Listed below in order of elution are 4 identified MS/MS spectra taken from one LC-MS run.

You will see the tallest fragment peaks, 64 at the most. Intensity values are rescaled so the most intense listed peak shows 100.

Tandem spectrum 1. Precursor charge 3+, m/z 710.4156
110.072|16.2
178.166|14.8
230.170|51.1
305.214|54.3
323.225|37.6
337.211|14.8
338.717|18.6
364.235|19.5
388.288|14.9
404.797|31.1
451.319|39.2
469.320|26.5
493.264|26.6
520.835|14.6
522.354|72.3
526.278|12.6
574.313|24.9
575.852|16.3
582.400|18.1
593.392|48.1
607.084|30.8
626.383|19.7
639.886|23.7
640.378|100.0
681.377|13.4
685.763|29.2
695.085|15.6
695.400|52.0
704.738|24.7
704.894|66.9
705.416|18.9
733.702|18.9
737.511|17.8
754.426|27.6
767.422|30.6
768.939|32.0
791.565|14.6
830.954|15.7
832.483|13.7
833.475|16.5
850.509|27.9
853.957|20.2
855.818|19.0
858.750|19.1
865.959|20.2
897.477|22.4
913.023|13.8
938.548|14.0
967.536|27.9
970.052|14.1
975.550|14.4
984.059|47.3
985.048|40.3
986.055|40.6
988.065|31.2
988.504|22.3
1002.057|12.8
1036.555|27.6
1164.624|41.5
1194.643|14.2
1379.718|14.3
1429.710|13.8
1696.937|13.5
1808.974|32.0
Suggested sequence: [TMTpro]-K[TMTpro]VEGAGEEQAAK[TMTpro]
Probability correct: 99%
Formula: C74[13C]21H160N18[15N]6O29
Source protein: Neurofilament light polypeptide (NEFL, P07196)
Measured neutral mass: 2128.225 Da
Order not shown by the fragments: V2-E3, G4-A5
Labelled peaks:
intact tag: 305.214
y1: 451.319
y2: 522.354
b6^2: 575.852
y3: 593.392
b7^2: 640.378
p-NH3^3: 704.738
b8^2: 704.894
b1: 737.511
b9^2: 768.939
b11-H2O^2: 830.954
y5-H2O: 832.483
y5-NH3: 833.475
y5: 850.509
y7: 1036.555
y9: 1164.624

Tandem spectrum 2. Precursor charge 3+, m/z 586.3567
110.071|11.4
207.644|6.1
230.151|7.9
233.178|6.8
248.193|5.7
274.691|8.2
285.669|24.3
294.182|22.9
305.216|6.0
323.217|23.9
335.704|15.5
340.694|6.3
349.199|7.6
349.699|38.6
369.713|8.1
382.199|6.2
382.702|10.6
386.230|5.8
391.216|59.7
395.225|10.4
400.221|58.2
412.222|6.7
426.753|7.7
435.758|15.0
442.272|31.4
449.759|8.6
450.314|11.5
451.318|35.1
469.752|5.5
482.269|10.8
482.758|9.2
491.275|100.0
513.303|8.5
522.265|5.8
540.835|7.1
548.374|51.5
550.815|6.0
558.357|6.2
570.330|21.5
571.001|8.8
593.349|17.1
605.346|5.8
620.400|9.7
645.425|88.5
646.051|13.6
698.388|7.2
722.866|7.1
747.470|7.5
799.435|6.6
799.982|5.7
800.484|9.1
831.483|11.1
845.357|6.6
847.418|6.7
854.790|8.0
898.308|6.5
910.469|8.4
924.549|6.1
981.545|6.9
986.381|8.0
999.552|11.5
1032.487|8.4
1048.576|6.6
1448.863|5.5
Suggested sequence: [TMTpro]-HQQTVTIPPK[TMTpro]
Probability correct: 99%
Formula: C67[13C]14H135N17[15N]4O21
Source protein: Complement C3 (C3, P01024)
Measured neutral mass: 1756.048 Da
Order not shown by the fragments: none
Labelled peaks:
Imm-H: 110.071
y2^2: 274.691
b2^2: 285.669
intact tag: 305.216
y3^2: 323.217
b3-H2O^2: 340.694
b3^2: 349.699
b4-H2O^2: 391.216
b4^2: 400.221
b1: 442.272
b5^2: 449.759
y1: 451.318
b6-H2O^2: 491.275
y2: 548.374
b2: 570.330
b8^2: 605.346
y3: 645.425
b3: 698.388
b4: 799.435
b6-H2O: 981.545
b6: 999.552

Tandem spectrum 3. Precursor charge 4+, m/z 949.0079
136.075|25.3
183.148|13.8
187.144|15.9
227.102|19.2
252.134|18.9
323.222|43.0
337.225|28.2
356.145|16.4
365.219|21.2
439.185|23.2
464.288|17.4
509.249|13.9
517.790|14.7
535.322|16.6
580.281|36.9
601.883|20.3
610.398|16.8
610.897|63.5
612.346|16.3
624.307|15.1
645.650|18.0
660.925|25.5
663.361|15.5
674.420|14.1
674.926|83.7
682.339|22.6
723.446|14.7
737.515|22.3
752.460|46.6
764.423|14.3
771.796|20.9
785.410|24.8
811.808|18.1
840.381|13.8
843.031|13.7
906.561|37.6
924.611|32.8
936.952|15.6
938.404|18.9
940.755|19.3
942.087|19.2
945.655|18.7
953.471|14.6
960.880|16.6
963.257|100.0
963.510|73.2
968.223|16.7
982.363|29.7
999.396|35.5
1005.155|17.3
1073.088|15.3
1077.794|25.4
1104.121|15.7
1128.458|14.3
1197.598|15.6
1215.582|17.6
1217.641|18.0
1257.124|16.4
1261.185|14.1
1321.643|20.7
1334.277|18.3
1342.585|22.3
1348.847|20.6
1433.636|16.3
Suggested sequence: [TMTpro]-K[TMTpro]PSLSVQPGPIVAPEETLTLQC[Carbamidomethyl]GSDAGYNR
Probability correct: 90%
Formula: C153[13C]14H272N40[15N]4O53S
Source protein: Leukocyte immunoglobulin-like receptor subfamily B member 1 (LILRB1, Q8NHL6)
Measured neutral mass: 3792.002 Da
Order not shown by the fragments: P2-V6, G9-V12, P14-Q21, C22-D25, G27-R30
Labelled peaks:
Imm-Y: 136.075
internal PGP: 252.134
internal PEE: 356.145
internal PGPI: 365.219
internal PGPIV: 464.288
y4: 509.249
internal PGPIVA: 535.322
y5: 580.281
b6-H2O^2: 601.883
b6^2: 610.897
b7^2: 674.926
b8^2: 723.446
b1: 737.515
b12^2: 906.561
b13^2: 942.087
y9-NH3: 982.363
y9: 999.396
b7: 1348.847

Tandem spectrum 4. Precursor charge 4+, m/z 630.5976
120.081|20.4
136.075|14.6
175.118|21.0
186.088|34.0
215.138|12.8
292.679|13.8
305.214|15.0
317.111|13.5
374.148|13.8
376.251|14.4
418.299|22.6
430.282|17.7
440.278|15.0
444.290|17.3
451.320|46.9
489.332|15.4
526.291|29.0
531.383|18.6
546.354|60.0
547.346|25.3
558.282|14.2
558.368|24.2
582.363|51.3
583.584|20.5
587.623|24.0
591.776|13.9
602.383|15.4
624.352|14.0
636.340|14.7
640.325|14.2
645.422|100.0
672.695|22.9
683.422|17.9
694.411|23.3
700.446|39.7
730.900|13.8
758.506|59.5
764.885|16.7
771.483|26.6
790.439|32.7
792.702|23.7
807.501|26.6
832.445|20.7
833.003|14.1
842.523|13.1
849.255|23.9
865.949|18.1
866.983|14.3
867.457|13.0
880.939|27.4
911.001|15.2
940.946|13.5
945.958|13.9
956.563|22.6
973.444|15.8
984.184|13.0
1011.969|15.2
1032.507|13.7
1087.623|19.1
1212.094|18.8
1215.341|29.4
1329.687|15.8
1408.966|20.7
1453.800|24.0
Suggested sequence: [TMTpro]-AIGVLTSGGDAQGMNAAVRAVTR
Probability correct: 90%
Formula: C99[13C]7H184N32[15N]2O34S
Source protein: ATP-dependent 6-phosphofructokinase, liver type (PFKL, P17858)
Measured neutral mass: 2518.361 Da
Order not shown by the fragments: T6-T22
Labelled peaks:
y1: 175.118
intact tag: 305.214
internal GMNA: 374.148
b1: 376.251
b2: 489.332
b3: 546.354
b4: 645.422
y6-H2O: 683.422
b5: 758.506

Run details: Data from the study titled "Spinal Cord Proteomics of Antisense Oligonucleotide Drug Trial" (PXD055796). organism=Homo sapiens. Recorded for this sample: run type: fraction series; material: spinal cord tissue; extract: high-pH reversed-phase peptide fraction; fraction: 05. The peptides result from digestion with trypsin. MS2 spectra: HCD, acquired on Orbitrap Astral.